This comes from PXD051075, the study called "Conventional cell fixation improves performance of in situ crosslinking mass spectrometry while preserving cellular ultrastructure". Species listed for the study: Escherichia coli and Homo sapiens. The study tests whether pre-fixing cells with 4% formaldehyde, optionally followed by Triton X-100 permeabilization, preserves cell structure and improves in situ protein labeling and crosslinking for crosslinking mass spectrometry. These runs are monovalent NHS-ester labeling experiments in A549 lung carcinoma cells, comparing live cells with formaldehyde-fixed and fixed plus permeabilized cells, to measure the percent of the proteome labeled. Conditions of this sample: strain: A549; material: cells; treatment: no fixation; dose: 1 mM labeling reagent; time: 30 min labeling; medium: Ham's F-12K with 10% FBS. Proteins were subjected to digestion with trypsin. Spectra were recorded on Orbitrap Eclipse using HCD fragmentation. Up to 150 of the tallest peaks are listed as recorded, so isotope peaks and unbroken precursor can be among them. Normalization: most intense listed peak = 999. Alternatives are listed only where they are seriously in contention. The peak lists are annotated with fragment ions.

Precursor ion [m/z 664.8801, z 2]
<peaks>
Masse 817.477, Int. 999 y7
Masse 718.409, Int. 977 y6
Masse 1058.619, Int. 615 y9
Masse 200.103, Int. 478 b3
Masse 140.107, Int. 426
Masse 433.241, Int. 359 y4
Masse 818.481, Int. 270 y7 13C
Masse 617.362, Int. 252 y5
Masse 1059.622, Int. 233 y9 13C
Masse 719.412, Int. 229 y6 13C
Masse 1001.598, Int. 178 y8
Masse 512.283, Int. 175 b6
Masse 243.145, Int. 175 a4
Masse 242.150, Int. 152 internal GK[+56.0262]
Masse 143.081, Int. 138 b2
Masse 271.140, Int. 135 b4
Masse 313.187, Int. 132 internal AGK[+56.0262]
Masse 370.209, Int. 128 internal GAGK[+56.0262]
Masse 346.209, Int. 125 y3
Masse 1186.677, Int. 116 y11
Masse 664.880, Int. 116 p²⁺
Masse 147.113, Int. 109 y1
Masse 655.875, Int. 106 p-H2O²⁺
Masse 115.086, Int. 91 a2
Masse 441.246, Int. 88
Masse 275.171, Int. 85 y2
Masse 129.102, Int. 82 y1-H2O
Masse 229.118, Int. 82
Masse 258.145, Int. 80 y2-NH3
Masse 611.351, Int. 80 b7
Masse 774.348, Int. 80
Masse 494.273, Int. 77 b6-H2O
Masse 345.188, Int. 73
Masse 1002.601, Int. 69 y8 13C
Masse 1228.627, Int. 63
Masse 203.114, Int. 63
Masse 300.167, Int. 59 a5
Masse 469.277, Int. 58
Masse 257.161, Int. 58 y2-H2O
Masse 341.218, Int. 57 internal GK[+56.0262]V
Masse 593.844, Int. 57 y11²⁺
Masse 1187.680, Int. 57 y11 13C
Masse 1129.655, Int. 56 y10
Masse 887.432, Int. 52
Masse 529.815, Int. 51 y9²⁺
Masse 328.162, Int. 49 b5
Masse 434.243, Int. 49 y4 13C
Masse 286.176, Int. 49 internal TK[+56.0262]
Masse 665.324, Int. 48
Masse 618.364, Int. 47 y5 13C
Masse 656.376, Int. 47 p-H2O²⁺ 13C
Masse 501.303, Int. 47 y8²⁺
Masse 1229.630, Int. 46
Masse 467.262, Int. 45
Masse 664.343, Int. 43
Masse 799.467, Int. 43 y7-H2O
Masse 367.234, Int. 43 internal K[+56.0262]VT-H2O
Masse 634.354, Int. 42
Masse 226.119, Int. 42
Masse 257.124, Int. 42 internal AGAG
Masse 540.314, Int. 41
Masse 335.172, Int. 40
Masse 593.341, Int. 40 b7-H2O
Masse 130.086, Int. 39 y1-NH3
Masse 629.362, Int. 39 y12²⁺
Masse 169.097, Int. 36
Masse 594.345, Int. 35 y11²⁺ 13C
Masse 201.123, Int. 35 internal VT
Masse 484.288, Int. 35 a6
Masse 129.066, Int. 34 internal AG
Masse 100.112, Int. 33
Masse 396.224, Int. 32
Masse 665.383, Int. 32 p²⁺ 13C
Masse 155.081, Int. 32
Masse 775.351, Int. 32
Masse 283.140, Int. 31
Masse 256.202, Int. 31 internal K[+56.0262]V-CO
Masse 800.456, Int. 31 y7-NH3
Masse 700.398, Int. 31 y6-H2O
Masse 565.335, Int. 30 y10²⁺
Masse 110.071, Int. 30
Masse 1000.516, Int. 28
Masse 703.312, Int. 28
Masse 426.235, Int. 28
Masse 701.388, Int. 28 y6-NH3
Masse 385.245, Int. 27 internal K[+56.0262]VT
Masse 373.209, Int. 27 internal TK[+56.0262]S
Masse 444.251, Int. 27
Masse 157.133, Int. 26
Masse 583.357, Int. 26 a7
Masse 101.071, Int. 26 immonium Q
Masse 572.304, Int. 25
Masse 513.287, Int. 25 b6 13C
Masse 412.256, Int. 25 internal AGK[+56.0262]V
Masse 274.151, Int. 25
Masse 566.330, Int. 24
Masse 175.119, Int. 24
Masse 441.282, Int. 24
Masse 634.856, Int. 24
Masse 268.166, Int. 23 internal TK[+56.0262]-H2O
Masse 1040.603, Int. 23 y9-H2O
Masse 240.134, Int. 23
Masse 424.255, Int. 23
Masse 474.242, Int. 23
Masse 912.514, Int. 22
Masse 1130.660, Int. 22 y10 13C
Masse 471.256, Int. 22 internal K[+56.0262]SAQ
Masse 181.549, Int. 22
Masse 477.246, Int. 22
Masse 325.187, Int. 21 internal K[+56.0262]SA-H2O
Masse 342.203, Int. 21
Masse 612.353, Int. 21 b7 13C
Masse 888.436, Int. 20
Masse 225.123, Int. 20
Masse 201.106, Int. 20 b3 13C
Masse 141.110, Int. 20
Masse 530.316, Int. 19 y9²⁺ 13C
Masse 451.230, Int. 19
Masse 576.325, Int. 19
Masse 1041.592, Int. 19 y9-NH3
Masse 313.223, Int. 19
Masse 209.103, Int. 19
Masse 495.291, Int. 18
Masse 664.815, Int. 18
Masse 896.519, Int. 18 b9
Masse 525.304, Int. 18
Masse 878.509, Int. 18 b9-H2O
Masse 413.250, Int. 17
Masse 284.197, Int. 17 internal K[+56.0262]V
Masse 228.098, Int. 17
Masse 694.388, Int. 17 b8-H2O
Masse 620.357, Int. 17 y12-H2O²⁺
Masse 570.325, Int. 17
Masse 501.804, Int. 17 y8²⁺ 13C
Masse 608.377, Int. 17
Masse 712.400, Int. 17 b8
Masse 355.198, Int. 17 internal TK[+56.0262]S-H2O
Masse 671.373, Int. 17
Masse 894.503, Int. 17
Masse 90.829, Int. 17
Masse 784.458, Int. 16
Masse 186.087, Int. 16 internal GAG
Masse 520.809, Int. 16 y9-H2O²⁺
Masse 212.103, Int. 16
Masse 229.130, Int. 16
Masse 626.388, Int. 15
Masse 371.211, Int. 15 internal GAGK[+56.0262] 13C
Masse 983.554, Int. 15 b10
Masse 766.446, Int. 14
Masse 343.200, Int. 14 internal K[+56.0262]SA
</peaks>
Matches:
  AAGAGK[+56.0262]VTK[+56.0262]SAQK | strong, 90%
Modifications: propionylation on K6 and propionylation on K9; Elemental formula: C57H101N17O19; Theoretical neutral mass: 1327.7460 Da; Bond coverage: 12 of 12; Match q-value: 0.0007; Precursor neutral mass: 1327.746 Da; Order not shown by the fragments: none